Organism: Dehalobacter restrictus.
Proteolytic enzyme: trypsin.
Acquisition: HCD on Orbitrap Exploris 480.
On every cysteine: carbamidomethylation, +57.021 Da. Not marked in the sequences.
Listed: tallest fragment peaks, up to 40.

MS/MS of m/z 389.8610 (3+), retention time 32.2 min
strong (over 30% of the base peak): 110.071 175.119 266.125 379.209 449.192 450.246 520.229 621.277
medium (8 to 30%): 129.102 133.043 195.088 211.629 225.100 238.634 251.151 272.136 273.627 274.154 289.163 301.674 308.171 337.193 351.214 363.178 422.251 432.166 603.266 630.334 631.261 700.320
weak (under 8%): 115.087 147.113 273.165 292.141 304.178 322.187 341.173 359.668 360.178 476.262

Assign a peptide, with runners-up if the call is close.
AGHLAPTACNR (firm)

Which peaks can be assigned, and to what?
110.071 imm(H); 133.043 imm(C(cam)); 175.119 y(1); 195.088 int. GH; 225.100 y(3)^2; 251.151 int. HL; 266.125 b(3); 272.136 y(2)-17; 274.154 b(6)^2; 289.163 y(2); 308.171 int. GHL; 322.187 int. HLA; 351.214 a(4); 359.668 y(6)^2; 379.209 b(4); 422.251 a(5); 432.166 y(3)-17; 449.192 y(3); 450.246 b(5); 520.229 y(4); 603.266 y(5)-18; 621.277 y(5); 630.334 b(7)-18; 700.320 y(6)-18

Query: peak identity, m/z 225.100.
m/z 225.100 = y(3)^2; the last 3 residues (CNR), charge 2+.

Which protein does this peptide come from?
Nitroreductase (GQ588_03625, A0A857DGG2), residues 36 to 46.

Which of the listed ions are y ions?
y1, y2, y3, y4, y5 and y6.

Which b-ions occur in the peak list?
b3, b4, b5 and b6.